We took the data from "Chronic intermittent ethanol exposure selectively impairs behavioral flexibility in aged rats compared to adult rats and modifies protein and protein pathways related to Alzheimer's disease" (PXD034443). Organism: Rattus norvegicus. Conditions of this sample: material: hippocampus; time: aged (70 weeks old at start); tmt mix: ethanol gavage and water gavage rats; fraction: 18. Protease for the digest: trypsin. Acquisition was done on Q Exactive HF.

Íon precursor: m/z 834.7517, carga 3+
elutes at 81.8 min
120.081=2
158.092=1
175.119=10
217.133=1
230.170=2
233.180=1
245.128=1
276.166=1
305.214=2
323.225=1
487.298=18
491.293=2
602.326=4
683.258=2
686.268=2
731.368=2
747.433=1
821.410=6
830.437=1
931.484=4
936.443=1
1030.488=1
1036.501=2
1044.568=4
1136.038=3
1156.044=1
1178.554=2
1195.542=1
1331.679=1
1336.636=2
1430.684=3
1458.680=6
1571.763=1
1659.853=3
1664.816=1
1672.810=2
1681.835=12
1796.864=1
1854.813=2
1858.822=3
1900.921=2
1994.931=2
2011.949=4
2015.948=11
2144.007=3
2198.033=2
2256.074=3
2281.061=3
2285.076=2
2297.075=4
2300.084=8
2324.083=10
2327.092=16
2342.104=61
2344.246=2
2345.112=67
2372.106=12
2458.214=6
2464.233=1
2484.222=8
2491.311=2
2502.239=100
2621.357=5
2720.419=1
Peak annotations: no ion series assigned
Rank 1: unknown
Neutral mass: 2501.233 Da